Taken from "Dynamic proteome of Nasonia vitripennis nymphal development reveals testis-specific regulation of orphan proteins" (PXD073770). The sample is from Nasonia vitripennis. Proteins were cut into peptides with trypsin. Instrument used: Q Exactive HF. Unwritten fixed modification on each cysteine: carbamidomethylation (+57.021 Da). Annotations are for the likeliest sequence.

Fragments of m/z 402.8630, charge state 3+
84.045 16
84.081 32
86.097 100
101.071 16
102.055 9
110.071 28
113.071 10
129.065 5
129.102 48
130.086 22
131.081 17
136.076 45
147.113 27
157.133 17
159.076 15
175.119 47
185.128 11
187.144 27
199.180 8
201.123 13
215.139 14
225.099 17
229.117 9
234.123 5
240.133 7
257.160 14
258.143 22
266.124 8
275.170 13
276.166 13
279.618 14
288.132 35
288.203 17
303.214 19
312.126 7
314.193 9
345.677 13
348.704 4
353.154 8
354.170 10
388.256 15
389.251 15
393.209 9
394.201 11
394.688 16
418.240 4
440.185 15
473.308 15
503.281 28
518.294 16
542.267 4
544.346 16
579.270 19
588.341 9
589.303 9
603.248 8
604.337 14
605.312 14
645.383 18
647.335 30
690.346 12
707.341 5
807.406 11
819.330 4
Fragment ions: 147.113 -> y1 | 275.170 -> y2 | 388.256 -> y3 | 503.281 -> y4 | 604.337 -> y5 | 312.126 -> b3 | 440.185 -> b4 | 603.248 -> b5 | 819.330 -> b7 | 129.102 -> y1-H2O | 130.086 -> y1-NH3 | 257.160 -> y2-H2O | 258.143 -> y2-NH3 | 353.154 -> internal-SHQ | 84.045 -> imm Q-NH3 | 84.081 -> imm K-NH3 | 86.097 -> imm L/I | 101.071 -> imm Q | 110.071 -> imm H | 136.076 -> imm Y
Hits: {"SSHQYTDIQK": "high"}
Calculated monoisotopic mass: 1205.5677 Da; Error: -0.4 ppm; Matched intensity: 44%; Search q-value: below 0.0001; Species: Nasonia vitripennis; Residues whose order the peaks leave open: S1-H3